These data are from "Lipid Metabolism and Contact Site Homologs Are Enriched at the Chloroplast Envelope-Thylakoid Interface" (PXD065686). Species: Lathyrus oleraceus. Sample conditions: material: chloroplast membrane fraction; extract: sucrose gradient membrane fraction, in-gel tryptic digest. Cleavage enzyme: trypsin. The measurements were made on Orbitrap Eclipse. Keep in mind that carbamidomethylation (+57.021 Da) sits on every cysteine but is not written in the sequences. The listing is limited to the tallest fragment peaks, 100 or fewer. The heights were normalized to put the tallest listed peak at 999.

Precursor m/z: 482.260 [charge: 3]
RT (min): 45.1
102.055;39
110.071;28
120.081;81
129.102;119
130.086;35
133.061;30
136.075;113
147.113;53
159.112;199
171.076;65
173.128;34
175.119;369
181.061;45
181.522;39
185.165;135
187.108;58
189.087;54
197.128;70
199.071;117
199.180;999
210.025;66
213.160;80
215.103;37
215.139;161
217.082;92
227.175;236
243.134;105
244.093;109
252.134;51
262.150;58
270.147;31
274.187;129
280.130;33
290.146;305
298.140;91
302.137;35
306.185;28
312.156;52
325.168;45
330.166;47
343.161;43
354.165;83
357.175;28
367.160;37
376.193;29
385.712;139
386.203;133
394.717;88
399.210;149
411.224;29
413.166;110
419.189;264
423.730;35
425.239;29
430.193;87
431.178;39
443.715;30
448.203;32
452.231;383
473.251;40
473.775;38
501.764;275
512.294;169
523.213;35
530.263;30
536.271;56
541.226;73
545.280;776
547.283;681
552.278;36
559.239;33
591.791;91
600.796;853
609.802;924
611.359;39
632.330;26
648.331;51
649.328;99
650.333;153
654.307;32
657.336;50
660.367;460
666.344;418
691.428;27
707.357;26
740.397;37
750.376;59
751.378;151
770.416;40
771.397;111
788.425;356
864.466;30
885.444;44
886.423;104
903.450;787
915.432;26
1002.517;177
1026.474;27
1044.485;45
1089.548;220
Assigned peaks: y1 +R at 175.119, y2 +D at 290.146, y3 +E at 419.189, y4 +K at 547.283, y5 +I at 660.367, y6 +Q at 788.425, y6²⁺ at 394.717, y7 +D at 903.450, y7²⁺ at 452.231, y8 +V at 1002.517, y8²⁺ at 501.764, y9 +S at 1089.548, y9²⁺ at 545.280, y10²⁺ +E at 609.802, y11²⁺ +L at 666.344, b2 +LL at 227.175, y6-H2O at 770.416, y6-NH3 at 771.397, y6-H2O²⁺ at 385.712, y6-NH3²⁺ at 386.203, y7-H2O at 885.444, y7-NH3 at 886.423, y7-NH3²⁺ at 443.715, y9-H2O²⁺ at 536.271, y10-H2O²⁺ at 600.796, b4-H2O at 425.239, a2 at 199.180, int(SV-CO) at 159.112, int(SV) at 187.108, int(ES-CO) at 189.087, int(ES-H2O) at 199.071, int(VD) at 215.103, int(LE-CO) at 215.139, int(ES) at 217.082, int(LE) at 243.134, int(DQ) at 244.093, int(SVD) at 302.137, int(LES-H2O) at 312.156, int(LES) at 330.166, int(VDQ) at 343.161, int(DQI) at 357.175, int(SVDQ) at 430.193, int(ESVD) at 431.178, E immonium at 102.055
Likeliest peptide: LLESVDQIKEDR [high, 99%]
Bond coverage: 11 of 11
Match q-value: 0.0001
Stretches of unproven order: none